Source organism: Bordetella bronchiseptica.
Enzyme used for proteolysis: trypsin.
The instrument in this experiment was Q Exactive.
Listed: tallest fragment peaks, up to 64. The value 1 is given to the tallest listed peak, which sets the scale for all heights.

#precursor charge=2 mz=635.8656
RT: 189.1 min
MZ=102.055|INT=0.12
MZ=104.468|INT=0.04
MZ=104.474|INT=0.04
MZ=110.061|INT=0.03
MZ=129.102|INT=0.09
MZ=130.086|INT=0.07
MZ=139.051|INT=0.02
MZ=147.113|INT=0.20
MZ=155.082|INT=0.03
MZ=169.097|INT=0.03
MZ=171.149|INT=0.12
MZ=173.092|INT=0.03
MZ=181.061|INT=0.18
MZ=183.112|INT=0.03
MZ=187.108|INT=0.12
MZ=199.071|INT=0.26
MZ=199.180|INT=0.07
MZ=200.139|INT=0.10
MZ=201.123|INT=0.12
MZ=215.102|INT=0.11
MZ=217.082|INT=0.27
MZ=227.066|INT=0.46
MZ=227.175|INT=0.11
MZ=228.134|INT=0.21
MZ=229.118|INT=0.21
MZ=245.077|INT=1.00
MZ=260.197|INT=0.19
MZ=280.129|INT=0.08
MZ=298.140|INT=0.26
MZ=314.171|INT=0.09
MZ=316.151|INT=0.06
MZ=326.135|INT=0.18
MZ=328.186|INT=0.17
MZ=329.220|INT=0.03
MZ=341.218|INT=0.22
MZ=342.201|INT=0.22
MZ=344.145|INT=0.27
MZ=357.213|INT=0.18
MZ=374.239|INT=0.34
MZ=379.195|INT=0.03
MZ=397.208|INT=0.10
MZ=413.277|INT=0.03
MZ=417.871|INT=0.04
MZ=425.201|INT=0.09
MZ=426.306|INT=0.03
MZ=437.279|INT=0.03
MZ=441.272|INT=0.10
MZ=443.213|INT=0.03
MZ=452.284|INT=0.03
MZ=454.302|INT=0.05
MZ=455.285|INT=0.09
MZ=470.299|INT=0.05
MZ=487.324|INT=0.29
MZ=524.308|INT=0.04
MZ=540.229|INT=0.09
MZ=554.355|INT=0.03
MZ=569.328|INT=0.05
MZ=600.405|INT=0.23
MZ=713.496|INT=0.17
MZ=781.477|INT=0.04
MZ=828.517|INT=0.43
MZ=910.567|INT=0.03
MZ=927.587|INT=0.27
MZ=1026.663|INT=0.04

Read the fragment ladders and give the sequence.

Precursor: m/z 635.8656; charge: 2+; neutral mass: 1269.717 Da.

y fragments, read from the C-terminus, starting with one water and one proton (19.018):
y1 147.113: +128.095 = K
y2 260.197: +113.084 = L/I
y3 374.239: +114.042 = N
y4 487.324: +113.085 = L/I
y5 600.405: +113.081 = L/I
y6 713.496: +113.091 = L/I
y7 828.517: +115.021 = D
y8 927.587: +99.070 = V
y9 1026.663: +99.076 = V
From the end of the y ladder to the whole peptide (MH+): 244.06 = possibly D + E (order not shown)

b series from the N-terminal end, starting value H+ (1.007):
b2 245.077: +244.070 = possibly D + E, or M(+15.99) + P (order not shown)
b3 344.145: +99.068 = V
b4 443.213: +99.068 = V

These singly charged ions give only part of the sequence: [244.070]VVDLLLNLK. L is written for L/I.

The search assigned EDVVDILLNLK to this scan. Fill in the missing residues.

ED accounts for the 244.070 gap (calc. 244.070).
Peptide mass: 1269.718 Da (calculated).

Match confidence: almost certain, 99%
Fragment assignments: 147.113 y1; 260.197 y2; 374.239 y3; 487.324 y4; 600.405 y5; 713.496 y6; 828.517 y7; 927.587 y8; 1026.663 y9; 245.077 b2; 344.145 b3; 443.213 b4; 129.102 y1-H2O; 130.086 y1-NH3; 357.213 y3-NH3; 470.299 y4-NH3; 910.567 y8-NH3; 227.066 b2-H2O; 326.135 b3-H2O; 425.201 b4-H2O; 540.229 b5-H2O; 102.055 a1; 217.082 a2; 316.151 a3; 187.108 internal DV-CO; 199.180 internal IL-CO; 200.139 internal LN-CO; 201.123 internal DI-CO; 215.102 internal DV; 227.175 internal IL; 228.134 internal LN; 229.118 internal DI; 314.171 internal DVV; 328.186 internal VDI; 341.218 internal LLN; 342.201 internal DIL; 441.272 internal VDIL; 454.302 internal ILLN; 455.285 internal DILL